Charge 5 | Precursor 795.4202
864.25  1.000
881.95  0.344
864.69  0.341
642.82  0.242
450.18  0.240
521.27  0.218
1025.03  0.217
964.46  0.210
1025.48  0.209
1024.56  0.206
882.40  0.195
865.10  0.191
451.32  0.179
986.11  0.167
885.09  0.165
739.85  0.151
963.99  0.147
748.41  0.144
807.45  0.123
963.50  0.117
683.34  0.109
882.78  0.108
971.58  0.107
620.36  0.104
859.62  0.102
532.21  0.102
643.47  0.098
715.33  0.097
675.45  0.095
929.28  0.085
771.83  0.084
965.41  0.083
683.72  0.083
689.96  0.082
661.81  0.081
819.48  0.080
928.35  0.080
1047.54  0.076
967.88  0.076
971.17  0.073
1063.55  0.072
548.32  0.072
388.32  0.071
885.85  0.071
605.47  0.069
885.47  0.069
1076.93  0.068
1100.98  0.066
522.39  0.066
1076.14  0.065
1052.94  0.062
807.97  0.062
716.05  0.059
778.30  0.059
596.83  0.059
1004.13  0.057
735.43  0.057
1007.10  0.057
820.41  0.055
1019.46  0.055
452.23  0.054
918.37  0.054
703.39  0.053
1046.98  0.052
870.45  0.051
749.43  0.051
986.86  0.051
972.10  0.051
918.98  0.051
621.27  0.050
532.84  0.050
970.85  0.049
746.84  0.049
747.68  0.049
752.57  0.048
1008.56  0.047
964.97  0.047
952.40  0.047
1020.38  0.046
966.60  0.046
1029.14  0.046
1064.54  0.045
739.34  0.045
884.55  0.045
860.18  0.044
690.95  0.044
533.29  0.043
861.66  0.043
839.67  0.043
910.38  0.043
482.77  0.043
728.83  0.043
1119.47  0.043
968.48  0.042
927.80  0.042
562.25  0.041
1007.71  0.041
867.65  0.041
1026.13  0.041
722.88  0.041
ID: (+304.21)-EQIC(+57.02)EVEEGDK(+304.21)PDVDK(+304.21)AVEAAQVAFQR (0.99)
Modified residues: a TMTpro tag on the N-terminus, carbamidomethylation on C4, a TMTpro tag on K11 and a TMTpro tag on K16
Chemical formula: C153[13C]21H281N39[15N]6O57S
Monoisotopic mass: 3972.0720 Da
Error: -1.9 ppm
Intensity explained: 22%
Cleavages seen: 12 of 26
Stretches of unproven order: E1-Q2, C4-E5, G9-K11, P12-V18, E19-A20, F25-R27
Ions assigned: 450.18 -> y3, 521.27 -> y4, 1025.03 -> y16++, 964.46 -> b5, 885.09 -> y19+++, 748.41 -> y6, 807.45 -> a4, 963.50 -> b11++, 620.36 -> y5, 675.45 -> b3, 819.48 -> y7, 1063.55 -> b6, 522.39 -> y4 iso1, 1019.46 -> y9, 749.43 -> y6 iso1, 621.27 -> y5 iso1, 1064.54 -> b6 iso1, 562.25 -> b2

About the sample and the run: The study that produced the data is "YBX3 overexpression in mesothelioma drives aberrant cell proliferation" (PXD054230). The sample originates from Homo sapiens. Conditions of this sample: material: cultured cells; mixed conditions: mesothelioma patient-derived cell lines 7T, 8T, 13T and healthy primary control cells. The proteins were cleaved with trypsin. Instrument and fragmentation method: Orbitrap Fusion Lumos, CID. Low-resolution MS/MS; allow 0.5 m/z on fragment masses.